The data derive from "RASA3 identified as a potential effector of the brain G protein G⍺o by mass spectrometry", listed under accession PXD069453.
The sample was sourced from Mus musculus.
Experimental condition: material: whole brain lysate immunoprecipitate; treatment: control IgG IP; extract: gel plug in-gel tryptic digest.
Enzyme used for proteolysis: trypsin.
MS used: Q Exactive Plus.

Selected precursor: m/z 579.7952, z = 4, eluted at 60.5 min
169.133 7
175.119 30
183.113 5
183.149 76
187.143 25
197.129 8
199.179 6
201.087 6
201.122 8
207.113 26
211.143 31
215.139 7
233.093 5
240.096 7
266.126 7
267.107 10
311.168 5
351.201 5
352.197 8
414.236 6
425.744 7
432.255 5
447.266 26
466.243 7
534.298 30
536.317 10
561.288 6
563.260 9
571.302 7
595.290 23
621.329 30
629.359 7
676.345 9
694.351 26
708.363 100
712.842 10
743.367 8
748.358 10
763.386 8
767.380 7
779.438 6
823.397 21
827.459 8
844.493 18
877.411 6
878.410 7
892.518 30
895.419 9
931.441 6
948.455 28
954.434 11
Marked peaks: 175.119 [y1] | 311.168 [y6^2] | 447.266 [y4] | 534.298 [y5] | 621.329 [y6] | 708.363 [y7] | 712.842 [b13^2] | 748.358 [b14^2] | 895.419 [y17^2]
Best candidate: KPLSTPGFHNSEEAISSSGSKR
Match confidence: high, 90%
Other possibilities: none
Mods: none; Calculated monoisotopic mass: 2315.1506 Da; Backbone bonds with an ion: 8 of 21; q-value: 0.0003; Protein: Centrosomal protein of 170 kDa (Cep170, Q6A065); Taxon: Mus musculus